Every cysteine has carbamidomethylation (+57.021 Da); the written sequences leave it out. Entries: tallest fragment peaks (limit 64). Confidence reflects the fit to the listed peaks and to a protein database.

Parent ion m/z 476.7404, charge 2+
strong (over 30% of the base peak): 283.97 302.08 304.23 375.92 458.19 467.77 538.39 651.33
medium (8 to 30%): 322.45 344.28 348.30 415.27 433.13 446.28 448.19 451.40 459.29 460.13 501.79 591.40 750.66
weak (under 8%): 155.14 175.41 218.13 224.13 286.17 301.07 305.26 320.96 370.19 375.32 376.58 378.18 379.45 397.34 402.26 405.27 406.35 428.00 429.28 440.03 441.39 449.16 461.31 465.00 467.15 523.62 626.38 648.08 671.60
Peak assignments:
y2 +FR 322.45
y3 +E 451.40
y4 +S 538.39
y5 +L 651.33
y6 +V 750.66
y6++ 375.92
b3 +DSV 302.08
b4 +L 415.27
y2-H2O 304.23
b4-H2O 397.34
prec-H2O++ 467.77
Peptide call: DSVLSEFR
Posterior probability: 99%
Theoretical neutral mass: 951.4662 Da | Precursor mass error: +0.1 ppm

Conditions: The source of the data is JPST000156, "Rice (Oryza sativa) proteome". In terms of species, the sample is from Oryza sativa. Sample details: material: undifferentiated cultured cells; extract: tryptic digest; fraction: SCX fraction 2. Cleavage enzyme: trypsin. Mass spectrometer used: LTQ Orbitrap. The fragment scans are low resolution (about ±0.5 m/z).